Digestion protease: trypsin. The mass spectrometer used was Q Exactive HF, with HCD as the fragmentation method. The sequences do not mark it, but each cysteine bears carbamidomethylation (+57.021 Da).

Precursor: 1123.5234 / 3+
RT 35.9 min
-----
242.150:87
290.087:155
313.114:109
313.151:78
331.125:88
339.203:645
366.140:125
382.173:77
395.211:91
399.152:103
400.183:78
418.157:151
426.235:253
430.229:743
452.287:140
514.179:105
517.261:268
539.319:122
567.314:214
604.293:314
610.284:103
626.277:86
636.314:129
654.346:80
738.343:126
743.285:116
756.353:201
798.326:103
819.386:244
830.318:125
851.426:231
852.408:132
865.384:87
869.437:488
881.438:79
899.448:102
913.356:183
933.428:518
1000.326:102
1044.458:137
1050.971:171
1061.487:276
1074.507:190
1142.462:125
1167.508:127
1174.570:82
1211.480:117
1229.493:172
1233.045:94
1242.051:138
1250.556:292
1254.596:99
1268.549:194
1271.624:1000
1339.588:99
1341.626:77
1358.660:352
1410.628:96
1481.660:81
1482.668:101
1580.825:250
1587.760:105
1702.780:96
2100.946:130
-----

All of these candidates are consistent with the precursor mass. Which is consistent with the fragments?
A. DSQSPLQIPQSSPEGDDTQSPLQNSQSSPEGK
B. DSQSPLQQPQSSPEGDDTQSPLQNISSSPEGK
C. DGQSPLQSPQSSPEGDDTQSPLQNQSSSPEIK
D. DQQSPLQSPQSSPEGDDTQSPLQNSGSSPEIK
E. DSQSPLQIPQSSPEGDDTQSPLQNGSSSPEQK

A
Matching the b and y ions to the spectrum gives 19 for A, 6 for B, 0 for C, 0 for D and 16 for E.

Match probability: 0.99
Fragment annotation:
y4	430.229
y5	517.261
y6	604.293
y8	819.386
y9	933.428
y10	1061.487
y11	1174.570
y12	1271.624
y12^2+	636.314
y13	1358.660
y15	1587.760
y16	1702.780
y20	2100.946
y20^2+	1050.971
y24^2+	1250.556
b3	331.125
b4	418.157
b7	756.353
b8	869.437
y10-NH3	1044.458
y12-NH3	1254.596
y13-NH3	1341.626
y24-NH3^2+	1242.051
b3-H2O	313.114
b6-H2O	610.284
b7-H2O	738.343
b8-H2O	851.426
b8-NH3	852.408
internal-LQ	242.150
internal-QSP	313.151
internal-PLQ	339.203
internal-PEGD	399.152
internal-SQSP	400.183
internal-QSPL	426.235
internal-PLQI	452.287
internal-PEGDD	514.179
internal-PQSSPE	626.277